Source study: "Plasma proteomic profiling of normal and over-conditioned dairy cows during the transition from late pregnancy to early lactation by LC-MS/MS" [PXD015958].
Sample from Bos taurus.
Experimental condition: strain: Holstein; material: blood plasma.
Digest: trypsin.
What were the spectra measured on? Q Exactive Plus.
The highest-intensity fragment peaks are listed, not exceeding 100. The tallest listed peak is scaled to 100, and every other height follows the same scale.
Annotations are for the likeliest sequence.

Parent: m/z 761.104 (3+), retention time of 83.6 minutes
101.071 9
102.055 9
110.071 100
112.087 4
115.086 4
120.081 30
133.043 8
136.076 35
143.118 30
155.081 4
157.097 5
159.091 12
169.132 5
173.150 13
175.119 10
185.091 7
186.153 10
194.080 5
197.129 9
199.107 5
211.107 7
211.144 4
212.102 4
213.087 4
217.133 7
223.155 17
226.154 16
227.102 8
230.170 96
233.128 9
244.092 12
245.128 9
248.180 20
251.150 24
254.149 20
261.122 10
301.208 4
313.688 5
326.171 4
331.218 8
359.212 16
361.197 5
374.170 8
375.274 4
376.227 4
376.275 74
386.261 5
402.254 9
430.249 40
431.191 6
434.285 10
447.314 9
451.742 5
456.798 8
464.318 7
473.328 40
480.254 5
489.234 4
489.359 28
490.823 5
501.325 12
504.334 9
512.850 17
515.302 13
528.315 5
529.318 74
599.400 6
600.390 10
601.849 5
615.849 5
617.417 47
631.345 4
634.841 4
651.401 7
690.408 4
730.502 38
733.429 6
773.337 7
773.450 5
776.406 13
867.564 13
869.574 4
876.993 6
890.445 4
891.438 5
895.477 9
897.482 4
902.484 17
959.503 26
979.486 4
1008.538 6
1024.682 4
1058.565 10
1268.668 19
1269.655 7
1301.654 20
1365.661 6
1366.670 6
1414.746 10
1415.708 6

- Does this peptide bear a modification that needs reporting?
  Yes, namely a TMT 6/10/11-plex tag on the N-terminus and a TMT 6/10/11-plex tag on K16.

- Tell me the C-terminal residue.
  Lysine [K].

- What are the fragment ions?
  376.275: y_1, 489.359: y_2, 617.417: y_3, 730.502: y_4, 867.564: y_5, 434.285: y_5^2+, 490.823: y_6^2+, 690.408: y_10^2+, 876.993: y_13^2+, 359.212: b_1, 430.249: b_2, 529.318: b_3, 902.484: b_6, 959.503: b_7, 1058.565: b_8, 1301.654: b_10, 1414.746: b_11, 776.406: b_12^2+, 600.390: y_3-NH3, 331.218: a_1, 402.254: a_2, 501.325: a_3, 157.097: internal GV, 169.132: internal VP-CO, 197.129: internal VP, 217.133: internal PF-CO, 223.155: internal LH-CO, 244.092: internal QD, 245.128: internal PF, 251.150: internal LH, 374.170: internal PFE, 431.191: internal PFEG, 101.071: imm. Q, 102.055: imm. E, 110.071: imm. H, 120.081: imm. F, 230.170: intact tag

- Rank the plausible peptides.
  (tmt)-EAVPFEGVQDLHIQIK(tmt) (near certain, 99%)

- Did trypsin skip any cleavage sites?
  No missed sites.